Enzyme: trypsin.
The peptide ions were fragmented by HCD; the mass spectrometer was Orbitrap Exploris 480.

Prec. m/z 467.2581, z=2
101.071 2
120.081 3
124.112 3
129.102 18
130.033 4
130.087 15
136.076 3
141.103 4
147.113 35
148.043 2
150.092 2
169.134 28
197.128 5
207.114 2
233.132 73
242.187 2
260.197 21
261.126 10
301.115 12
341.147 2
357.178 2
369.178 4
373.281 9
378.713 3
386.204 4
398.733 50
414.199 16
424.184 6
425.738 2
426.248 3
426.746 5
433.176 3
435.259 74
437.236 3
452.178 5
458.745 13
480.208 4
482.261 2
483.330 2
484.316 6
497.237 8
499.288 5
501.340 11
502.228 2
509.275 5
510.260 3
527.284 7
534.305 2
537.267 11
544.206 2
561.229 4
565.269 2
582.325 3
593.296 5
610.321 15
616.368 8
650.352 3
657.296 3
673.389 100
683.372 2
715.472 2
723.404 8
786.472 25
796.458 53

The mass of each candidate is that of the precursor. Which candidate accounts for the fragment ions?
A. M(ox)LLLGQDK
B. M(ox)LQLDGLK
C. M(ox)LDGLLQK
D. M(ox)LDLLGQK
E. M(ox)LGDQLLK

E fits best.

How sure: 0.99
Fragment matches:
m/z 147.11: y1
m/z 260.20: y2
m/z 373.28: y3
m/z 501.34: y4
m/z 616.37: y5
m/z 673.39: y6
m/z 786.47: y7
m/z 261.13: b2
m/z 433.18: b4
m/z 561.23: b5
m/z 129.10: y1-H2O
m/z 130.09: y1-NH3
m/z 242.19: y2-H2O
m/z 483.33: y4-H2O
m/z 484.32: y4-NH3
m/z 197.13: b2-CH4SO
m/z 369.18: b4-CH4SO
m/z 497.24: b5-CH4SO
m/z 544.21: b5-NH3
m/z 610.32: b6-CH4SO
m/z 657.30: b6-NH3
m/z 723.40: b7-CH4SO
m/z 233.13: a2
m/z 435.26: precursor-CH4SO++
m/z 458.75: precursor-NH3++
m/z 301.12: GDQ internal
m/z 357.18: DQL internal
m/z 414.20: LGDQ internal
m/z 101.07: immonium Q